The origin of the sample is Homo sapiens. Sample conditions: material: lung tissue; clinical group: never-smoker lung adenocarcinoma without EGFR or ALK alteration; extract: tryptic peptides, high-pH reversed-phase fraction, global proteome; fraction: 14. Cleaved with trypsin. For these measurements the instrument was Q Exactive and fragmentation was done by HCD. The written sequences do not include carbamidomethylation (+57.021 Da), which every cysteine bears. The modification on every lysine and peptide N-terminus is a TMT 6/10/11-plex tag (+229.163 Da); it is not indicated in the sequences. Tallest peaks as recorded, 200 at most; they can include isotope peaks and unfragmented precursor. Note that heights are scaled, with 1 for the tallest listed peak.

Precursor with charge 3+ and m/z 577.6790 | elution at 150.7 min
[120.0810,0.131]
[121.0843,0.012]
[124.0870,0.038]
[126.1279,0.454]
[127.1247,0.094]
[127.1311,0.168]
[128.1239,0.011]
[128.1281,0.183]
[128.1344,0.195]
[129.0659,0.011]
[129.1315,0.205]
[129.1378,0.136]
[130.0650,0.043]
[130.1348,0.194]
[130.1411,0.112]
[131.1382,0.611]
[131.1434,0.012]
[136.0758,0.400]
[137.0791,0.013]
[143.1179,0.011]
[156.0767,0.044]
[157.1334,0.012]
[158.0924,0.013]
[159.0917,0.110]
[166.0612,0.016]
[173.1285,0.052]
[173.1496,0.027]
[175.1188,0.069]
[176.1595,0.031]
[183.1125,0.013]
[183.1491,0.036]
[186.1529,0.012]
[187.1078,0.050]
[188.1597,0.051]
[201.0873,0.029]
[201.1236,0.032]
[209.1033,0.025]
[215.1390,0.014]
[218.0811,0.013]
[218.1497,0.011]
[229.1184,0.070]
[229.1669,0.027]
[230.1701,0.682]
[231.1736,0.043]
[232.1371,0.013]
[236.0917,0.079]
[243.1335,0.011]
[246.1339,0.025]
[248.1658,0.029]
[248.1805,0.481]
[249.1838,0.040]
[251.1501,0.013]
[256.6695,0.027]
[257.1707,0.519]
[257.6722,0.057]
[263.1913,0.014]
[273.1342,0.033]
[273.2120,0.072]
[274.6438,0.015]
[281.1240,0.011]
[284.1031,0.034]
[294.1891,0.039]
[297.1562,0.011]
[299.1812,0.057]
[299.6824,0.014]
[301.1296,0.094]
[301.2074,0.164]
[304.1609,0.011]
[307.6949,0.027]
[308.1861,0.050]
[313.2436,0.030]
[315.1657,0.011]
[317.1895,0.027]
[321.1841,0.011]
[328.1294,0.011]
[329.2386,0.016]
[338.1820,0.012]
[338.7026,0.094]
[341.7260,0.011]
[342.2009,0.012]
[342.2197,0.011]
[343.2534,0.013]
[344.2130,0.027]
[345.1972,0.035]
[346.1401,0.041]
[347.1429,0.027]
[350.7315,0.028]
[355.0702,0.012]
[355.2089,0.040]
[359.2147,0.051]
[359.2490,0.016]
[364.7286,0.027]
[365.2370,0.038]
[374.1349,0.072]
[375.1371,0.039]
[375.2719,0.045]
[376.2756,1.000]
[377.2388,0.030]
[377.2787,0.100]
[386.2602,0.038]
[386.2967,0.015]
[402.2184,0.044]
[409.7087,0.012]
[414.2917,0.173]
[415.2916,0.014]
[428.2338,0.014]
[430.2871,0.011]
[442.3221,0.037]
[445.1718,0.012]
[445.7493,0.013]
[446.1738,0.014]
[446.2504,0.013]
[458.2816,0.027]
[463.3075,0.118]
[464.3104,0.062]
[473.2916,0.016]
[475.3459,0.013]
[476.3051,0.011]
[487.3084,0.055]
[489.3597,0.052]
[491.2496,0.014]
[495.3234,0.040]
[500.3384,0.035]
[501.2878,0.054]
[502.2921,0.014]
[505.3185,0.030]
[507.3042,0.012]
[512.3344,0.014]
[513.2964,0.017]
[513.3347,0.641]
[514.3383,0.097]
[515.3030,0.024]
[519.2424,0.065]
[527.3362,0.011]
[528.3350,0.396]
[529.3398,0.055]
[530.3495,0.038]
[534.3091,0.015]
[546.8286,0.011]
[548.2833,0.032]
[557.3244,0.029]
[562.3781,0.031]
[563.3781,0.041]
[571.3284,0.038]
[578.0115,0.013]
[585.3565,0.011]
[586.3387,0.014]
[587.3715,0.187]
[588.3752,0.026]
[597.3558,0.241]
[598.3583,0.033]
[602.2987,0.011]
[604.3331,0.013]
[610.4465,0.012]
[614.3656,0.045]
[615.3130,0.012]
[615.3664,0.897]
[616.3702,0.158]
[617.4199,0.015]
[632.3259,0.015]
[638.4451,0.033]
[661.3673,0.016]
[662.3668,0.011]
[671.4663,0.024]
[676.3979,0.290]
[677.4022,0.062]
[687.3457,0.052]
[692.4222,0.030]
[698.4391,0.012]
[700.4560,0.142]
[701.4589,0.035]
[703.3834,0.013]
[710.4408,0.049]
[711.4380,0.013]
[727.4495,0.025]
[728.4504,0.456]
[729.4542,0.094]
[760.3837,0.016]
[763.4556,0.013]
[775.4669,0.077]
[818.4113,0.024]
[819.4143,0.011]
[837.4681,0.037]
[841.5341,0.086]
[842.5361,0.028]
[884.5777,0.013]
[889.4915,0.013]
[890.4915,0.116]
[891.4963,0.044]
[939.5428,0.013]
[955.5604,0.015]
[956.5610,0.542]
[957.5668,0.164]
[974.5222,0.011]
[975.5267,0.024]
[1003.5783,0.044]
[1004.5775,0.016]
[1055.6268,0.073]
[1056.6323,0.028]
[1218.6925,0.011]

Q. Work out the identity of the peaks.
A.
376.28 → y1+ +K
513.33 → y2+ +H
257.17 → y2++
676.40 → y3+ +Y
338.70 → y3++
775.47 → y4+ +V
890.49 → y5+ +D
445.75 → y5++
1003.58 → y6+ +I
301.21 → b1+ +A
414.29 → b2+ +L
528.34 → b3+ +N
615.37 → b4+ +S
728.45 → b5+ +I
841.53 → b6+ +I
956.56 → b7+ +D
1055.63 → b8+ +V
1218.69 → b9+ +Y
359.25 → y1-NH3+
495.32 → y2-H2O+
597.36 → b4-H2O+
710.44 → b5-H2O+
939.54 → b7-NH3+
273.21 → a1+
386.30 → a2+
500.34 → a3+
587.37 → a4+
700.46 → a5+
173.13 → SI-CO internal
183.11 → SI-H2O internal
201.12 → SI internal
229.12 → ID internal
273.13 → YH-CO internal
297.16 → LNS-H2O internal
301.13 → YH internal
315.17 → LNS internal
342.20 → IID internal
491.25 → IDVY internal
136.08 → imm Y
230.17 → intact tag
126.13 → tag reporter
127.12 → tag reporter
127.13 → tag reporter
128.12 → tag reporter
128.13 → tag reporter
128.13 → tag reporter
129.13 → tag reporter
129.14 → tag reporter
130.13 → tag reporter
130.14 → tag reporter
131.14 → tag reporter
131.14 → tag reporter
137.08 → imm Y isotope
231.17 → intact tag isotope
257.67 → y2++ isotope
377.28 → y1+ isotope
415.29 → b2+ isotope
446.25 → y5++ isotope
514.34 → y2+ isotope
529.34 → b3+ isotope
588.38 → a4+ isotope
598.36 → b4-H2O+ isotope
616.37 → b4+ isotope
677.40 → y3+ isotope
701.46 → a5+ isotope
711.44 → b5-H2O+ isotope
729.45 → b5+ isotope
842.54 → b6+ isotope
891.50 → y5+ isotope
957.57 → b7+ isotope
1004.58 → y6+ isotope
1056.63 → b8+ isotope

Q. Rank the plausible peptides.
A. ALNSIIDVYHK (99%)

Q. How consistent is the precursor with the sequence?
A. With a calculated m/z of 577.6784, the error comes to +1.1 ppm.

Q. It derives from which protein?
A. Protein S100-A8 (S100A8, P05109), residues 8 to 18.

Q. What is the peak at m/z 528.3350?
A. At m/z 528.3350 the ion is b3+, which denotes the first 3 residues (ALN), charge 1+.

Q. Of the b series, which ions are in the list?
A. b1, b2, b3, b4, b5, b6, b7, b8 and b9.